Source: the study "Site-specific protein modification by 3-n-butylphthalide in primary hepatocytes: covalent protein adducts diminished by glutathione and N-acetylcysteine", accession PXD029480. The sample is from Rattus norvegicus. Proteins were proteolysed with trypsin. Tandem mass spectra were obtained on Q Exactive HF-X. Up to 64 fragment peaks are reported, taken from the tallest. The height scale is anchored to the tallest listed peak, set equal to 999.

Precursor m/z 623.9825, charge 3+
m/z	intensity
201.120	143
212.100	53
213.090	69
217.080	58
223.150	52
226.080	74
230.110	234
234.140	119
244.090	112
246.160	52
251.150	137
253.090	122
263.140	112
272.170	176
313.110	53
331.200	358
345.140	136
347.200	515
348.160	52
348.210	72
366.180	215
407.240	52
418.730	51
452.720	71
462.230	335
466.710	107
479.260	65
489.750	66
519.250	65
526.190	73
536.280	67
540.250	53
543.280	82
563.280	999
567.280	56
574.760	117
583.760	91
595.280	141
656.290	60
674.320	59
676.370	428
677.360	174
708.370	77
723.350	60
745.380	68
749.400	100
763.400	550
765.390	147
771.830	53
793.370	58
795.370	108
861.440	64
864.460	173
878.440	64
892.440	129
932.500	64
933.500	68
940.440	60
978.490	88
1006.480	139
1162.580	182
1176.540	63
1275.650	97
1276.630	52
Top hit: TQDIHLGVNESLTDTAR, 0.99
Modifications: none; Monoisotopic mass: 1868.9228 Da; Explained intensity: 61%; Bond coverage: 13 of 16; Order not fixed by the main ion series: T1-Q2, I4-H5, A16-R17
Assigned peaks: 563.280: y(5), 763.400: y(7), 347.200: y(3), 676.370: y(6), 462.230: y(4), 230.110: b(2), 366.180: int. DIH, 1162.580: y(11), 864.460: b(8), 765.390: b(7), 595.280: b(5), 1006.480: y(9), 251.150: int. IH, 345.140: b(3), 892.440: y(8), 1275.650: y(12), 978.490: b(9), 708.370: b(6), 213.090: b(2)-NH3, 745.380: y(7)-H2O, 489.750: b(9)++, 479.260: int. DIHL, 217.080: int. ES, 212.100: b(2)-H2O, 246.160: y(2), 407.240: int. HLGV